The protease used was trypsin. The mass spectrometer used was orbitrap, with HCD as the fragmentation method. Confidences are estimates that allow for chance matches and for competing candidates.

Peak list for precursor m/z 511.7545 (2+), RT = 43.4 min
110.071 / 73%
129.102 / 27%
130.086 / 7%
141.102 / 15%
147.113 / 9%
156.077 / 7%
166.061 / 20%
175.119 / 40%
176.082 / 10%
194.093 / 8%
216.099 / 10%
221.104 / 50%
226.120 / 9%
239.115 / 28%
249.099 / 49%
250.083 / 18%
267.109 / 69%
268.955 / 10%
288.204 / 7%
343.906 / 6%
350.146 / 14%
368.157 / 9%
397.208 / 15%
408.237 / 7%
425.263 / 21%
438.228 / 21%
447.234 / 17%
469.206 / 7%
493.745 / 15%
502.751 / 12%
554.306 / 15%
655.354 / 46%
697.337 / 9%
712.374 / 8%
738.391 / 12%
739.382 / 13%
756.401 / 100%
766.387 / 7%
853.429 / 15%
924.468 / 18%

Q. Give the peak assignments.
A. 110.071: immonium H, 175.119: y1, 239.115: a2, 249.099: b2-H2O, 267.109: b2, 288.204: y2, 350.146: b3-H2O, 368.157: b3, 408.237: y3-NH3, 425.263: y3, 438.228: y7-H2O²⁺, 447.234: y7²⁺, 469.206: b4, 502.751: prec-H2O²⁺, 554.306: y4, 655.354: y5, 738.391: y6-H2O, 739.382: y6-NH3, 756.401: y6

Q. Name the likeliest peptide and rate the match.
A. EHTTEHLR - 0.99

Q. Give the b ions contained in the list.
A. b2, b3 and b4.

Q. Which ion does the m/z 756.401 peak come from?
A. You are looking at y6 at m/z 756.401, which corresponds to the last 6 residues (TTEHLR), charge 1+.

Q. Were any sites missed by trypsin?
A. No missed cleavages.

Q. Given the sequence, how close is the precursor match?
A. Calculated m/z: 511.7543; error: +0.3 ppm.